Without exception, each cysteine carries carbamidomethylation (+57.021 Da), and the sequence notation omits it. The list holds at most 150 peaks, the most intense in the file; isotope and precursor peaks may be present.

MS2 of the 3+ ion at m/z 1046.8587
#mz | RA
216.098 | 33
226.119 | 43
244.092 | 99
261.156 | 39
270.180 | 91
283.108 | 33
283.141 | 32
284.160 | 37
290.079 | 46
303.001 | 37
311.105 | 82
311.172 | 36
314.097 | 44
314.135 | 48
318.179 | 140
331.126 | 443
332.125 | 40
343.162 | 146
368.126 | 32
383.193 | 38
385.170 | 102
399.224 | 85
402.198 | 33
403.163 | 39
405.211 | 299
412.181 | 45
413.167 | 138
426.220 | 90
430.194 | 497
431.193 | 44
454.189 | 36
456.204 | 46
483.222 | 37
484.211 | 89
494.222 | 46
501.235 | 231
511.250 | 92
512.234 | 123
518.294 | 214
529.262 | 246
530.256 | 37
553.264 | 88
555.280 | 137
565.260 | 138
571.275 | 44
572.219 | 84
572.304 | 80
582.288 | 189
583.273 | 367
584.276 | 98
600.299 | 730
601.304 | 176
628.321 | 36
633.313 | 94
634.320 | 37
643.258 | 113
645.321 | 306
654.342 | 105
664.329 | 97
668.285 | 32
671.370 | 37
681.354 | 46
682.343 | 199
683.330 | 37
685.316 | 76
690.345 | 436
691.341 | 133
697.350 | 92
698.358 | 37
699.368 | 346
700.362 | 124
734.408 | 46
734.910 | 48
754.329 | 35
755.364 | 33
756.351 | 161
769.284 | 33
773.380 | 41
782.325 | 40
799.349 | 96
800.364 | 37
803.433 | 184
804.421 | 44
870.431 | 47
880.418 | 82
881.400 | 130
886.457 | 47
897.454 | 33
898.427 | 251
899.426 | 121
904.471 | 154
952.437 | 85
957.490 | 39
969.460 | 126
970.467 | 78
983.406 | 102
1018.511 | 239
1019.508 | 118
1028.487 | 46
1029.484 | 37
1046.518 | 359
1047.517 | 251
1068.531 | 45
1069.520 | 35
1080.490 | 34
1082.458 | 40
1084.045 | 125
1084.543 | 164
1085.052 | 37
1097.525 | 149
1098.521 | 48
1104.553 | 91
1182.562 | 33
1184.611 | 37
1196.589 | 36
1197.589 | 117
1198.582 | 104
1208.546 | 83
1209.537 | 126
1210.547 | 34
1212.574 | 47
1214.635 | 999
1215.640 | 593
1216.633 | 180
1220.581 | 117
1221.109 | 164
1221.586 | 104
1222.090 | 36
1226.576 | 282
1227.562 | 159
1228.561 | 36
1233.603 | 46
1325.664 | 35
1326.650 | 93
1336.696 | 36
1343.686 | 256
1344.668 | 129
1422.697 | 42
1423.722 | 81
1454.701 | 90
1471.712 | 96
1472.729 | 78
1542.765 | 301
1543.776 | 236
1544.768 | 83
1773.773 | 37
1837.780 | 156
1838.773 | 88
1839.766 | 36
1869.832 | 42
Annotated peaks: 216.10 TN internal, 244.09 NE internal, 261.16 y2, 270.18 VVA internal, 311.17 PVN internal, 314.10 b3-NH3, 318.18 y3, 331.13 b3, 343.16 NEV internal, 399.22 EVVA internal, 402.20 a4, 405.21 y4, 412.18 b4-H2O, 413.17 b4-NH3, 430.19 b4, 511.25 b5-H2O, 512.23 b5-NH3, 518.29 y5, 529.26 b5, 572.30 a6, 582.29 b6-H2O, 583.27 b6-NH3, 584.28 b6-NH3 iso1, 600.30 b6, 601.30 b6 iso1, 633.31 y6, 634.32 y6 iso1, 671.37 a7, 681.35 b7-H2O, 682.34 b7-NH3, 690.35 y7, 699.37 b7, 803.43 y8, 886.46 y9-H2O, 897.45 b9, 904.47 y9, 1018.51 y10, 1019.51 y10 iso1, 1068.53 b11, 1214.64 y12, 1215.64 y12 iso1, 1216.63 y12 iso2, 1220.58 y24²⁺, 1325.66 y13-H2O, 1326.65 y13-NH3, 1343.69 y13, 1454.70 y14-NH3, 1542.77 y15, 1543.78 y15 iso1, 1544.77 y15 iso2
Call: SNEVVAVPTNGTVN(+0.98)NVAQEPVNTLGDISGNK
Estimated confidence: tentative
Not ruled out: SNEVVAVPTNGTVNN(+0.98)VAQEPVNTLGDISGNK (doubtful); SNEVVAVPTN(+0.98)GTVNNVAQEPVNTLGDISGNK (doubtful)
The doubt is over which residue is modified.
Protein match: Protein PRRC2C (PRRC2C, Q9Y520) | Protein positions: 1449-1479 | Species: Homo sapiens

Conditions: The biological material was derived from Homo sapiens. The sample: material: cell line; strain: JHOS2. Proteins were subjected to digestion with trypsin. MS/MS fragmentation: HCD.